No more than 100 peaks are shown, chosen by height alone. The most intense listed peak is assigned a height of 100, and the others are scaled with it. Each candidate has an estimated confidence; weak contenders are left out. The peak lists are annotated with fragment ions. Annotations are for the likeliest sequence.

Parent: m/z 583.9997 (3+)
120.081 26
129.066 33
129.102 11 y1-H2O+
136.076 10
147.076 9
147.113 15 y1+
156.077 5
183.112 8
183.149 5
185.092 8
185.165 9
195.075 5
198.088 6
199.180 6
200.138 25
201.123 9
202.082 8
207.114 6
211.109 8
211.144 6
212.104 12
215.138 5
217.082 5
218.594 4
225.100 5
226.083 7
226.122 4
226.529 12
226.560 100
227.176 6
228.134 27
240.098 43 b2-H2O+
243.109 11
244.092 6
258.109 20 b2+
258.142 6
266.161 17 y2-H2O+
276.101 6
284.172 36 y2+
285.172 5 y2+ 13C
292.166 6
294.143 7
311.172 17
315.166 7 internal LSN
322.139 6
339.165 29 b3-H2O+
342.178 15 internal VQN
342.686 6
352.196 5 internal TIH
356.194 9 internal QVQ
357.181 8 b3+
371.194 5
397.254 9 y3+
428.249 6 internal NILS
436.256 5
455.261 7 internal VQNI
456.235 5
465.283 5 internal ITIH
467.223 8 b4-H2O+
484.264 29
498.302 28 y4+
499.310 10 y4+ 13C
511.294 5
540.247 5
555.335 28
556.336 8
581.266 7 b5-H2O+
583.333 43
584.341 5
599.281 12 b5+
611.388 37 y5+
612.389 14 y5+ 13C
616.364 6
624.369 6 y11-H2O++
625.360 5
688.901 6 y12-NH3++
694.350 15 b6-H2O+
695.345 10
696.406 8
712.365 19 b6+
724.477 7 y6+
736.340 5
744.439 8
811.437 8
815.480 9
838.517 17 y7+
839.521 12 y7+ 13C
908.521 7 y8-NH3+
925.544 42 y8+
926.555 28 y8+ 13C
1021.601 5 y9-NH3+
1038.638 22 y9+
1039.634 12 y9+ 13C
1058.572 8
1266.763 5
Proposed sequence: EQVQNILSNIITIHK - 99%
Modifications: none
Theoretical neutral mass: 1748.9785 Da
Precursor error: -0.7 ppm
Intensity explained: 46%
Backbone bonds with an ion: 12 of 14
Protein's organism: Fervidobacterium changbaicum
Precursor neutral mass: 1748.977 Da

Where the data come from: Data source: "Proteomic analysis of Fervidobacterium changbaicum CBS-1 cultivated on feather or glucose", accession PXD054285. The sample was obtained from Fervidobacterium changbaicum. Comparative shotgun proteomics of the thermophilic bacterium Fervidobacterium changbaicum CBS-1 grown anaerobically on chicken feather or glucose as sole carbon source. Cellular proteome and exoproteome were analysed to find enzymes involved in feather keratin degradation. Recorded for this sample: strain: CBS-1; genome: CP026721. Enzyme: trypsin. Source instrument: Orbitrap Exploris 480.